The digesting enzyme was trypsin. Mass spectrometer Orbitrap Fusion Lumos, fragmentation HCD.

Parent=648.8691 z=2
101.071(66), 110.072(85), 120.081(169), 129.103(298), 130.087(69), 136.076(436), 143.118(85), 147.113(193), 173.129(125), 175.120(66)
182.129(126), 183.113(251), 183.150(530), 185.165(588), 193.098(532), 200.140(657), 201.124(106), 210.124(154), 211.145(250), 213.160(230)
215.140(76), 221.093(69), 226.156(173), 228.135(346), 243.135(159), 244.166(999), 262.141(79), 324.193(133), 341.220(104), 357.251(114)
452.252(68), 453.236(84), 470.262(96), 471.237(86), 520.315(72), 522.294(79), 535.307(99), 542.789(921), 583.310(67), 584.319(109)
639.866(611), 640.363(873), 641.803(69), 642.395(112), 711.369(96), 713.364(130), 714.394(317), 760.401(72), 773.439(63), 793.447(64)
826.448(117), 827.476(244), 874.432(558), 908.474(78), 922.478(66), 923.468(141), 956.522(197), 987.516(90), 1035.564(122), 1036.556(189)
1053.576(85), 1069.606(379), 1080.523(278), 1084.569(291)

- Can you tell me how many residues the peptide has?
  Residues: 11.

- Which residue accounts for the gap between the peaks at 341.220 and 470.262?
  The observed gap, 129.042, agrees with the residue mass of glutamate (E), 129.043.

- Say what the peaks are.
  147.113: y1; 244.166: y2; 357.251: y3; 520.315: y4; 714.394: y6; 827.476: y7; 956.522: y8; 1069.606: y9; 535.307: y9++; 228.135: b2; 341.220: b3; 470.262: b4; 640.363: b6; 1053.576: b9; 129.103: y1-H2O; 130.087: y1-NH3; 226.156: y2-H2O; 210.124: b2-H2O; 324.193: b3-NH3; 452.252: b4-H2O; 453.236: b4-NH3; 760.401: b7-NH3; 922.478: b8-H2O; 923.468: b8-NH3; 1035.564: b9-H2O; 1036.556: b9-NH3; 101.071: a1; 200.140: a2; 639.866: precursor-H2O++; 183.150: int(LP-CO); 185.165: int(VL-CO); 211.145: int(LP); 213.160: int(VL); 215.140: int(LE-CO); 243.135: int(LE); 471.237: int(LGHY); 110.072: imm. H; 136.076: imm. Y

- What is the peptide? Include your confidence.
  QVLELGHYLPK (prob. 0.99)